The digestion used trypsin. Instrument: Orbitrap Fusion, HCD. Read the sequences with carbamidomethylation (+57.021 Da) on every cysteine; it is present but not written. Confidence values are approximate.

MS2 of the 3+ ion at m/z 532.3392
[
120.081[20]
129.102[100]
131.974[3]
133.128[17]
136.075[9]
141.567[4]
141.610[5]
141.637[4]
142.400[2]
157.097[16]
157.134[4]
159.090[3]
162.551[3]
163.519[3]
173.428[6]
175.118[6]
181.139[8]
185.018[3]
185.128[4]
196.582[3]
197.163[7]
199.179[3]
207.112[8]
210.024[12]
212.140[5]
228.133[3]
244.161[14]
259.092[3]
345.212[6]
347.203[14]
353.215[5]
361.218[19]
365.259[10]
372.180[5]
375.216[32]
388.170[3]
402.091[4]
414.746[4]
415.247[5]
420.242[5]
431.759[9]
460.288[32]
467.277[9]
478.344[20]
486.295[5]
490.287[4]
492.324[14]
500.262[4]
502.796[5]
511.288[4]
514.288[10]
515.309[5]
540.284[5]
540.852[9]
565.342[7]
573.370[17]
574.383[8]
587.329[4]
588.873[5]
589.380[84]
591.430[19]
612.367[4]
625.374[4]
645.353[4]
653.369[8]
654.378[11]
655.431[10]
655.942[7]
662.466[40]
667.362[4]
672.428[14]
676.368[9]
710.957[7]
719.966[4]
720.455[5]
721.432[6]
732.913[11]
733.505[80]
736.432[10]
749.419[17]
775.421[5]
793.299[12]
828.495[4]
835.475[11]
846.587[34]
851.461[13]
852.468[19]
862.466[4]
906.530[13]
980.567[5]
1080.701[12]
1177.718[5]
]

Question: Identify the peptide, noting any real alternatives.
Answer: GVEK(+4)PPHLAALILAR(+6) (0.99)

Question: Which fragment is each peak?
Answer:
y1 181.139
y3 365.259
y4 478.344
y5 591.430
y6 662.466
y7 733.505
y8 846.587
y9(2+) 492.324
y10 1080.701
y10(2+) 540.852
y11(2+) 589.380
y12(2+) 655.431
y13(2+) 719.966
b2 157.097
b5 515.309
b6 612.367
b7 749.419
b7(2+) 375.216
b8(2+) 431.759
b9(2+) 467.277
b10(2+) 502.796
b13(2+) 672.428
y13-18(2+) 710.957
a2 129.102
a7 721.432
int LA-28 157.134
int LA 185.128
int PPHLAA 587.329

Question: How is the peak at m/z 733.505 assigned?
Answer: It is y7 at m/z 733.505: the last 7 residues (AALILAR), charge 1+.

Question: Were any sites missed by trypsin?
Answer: Count: 0.

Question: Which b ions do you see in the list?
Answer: b2, b5, b6, b7, b8, b9, b10 and b13.